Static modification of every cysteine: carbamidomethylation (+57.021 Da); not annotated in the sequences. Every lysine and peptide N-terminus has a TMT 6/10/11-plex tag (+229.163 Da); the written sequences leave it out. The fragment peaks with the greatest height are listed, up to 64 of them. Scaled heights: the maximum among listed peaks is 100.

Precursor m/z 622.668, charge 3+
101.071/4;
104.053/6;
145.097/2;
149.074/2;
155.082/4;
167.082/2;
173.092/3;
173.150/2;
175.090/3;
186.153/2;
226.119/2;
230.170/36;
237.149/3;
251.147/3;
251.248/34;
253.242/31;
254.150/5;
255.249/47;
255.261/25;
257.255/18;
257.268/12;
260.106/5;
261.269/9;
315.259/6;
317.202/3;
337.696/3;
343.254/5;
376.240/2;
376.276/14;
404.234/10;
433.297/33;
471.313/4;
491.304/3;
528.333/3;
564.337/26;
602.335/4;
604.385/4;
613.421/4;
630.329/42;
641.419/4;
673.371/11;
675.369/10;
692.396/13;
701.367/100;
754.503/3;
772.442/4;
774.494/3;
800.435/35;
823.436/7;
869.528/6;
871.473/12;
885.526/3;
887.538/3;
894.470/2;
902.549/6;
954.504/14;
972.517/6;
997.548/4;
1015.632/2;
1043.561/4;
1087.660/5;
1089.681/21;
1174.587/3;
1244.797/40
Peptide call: SSPEAVATAMQMGK
Reliability: 99%
Elemental formula: C73[13C]8H138N18[15N]2O25S2
Calculated mass: 1864.9793 Da
Measured neutral mass: 1864.982 Da
Residues the ladder does not order: P3-E4
What each peak is:
701.367: b_5
630.329: b_4
230.170: tag ion
800.435: b_6
433.297: y_2
564.337: y_3
376.276: y_1
954.504: b_8-18
692.396: y_4
871.473: b_7
673.371: a_5
675.369: y_4-17
404.234: b_2
823.436: y_5
104.053: immonium M
972.517: b_8
260.106: internal-MQ
602.335: a_4
1043.561: b_9
772.442: a_6
155.082: internal-AT-18
101.071: immonium Q
317.202: b_1
173.092: internal-AT
1174.587: b_10
145.097: internal-AT-28
894.470: y_6
376.240: a_2

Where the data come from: This one is from Cyprinodon variegatus. Experimental condition: run type: fraction series; material: liver; sex: male; TMT mix: 5 ethinyl estradiol 100 ng/L pools and 5 solvent control (DMSO) pools; time: 7 days exposure. Protein digestion was performed with trypsin. Data acquired on LTQ Orbitrap Elite.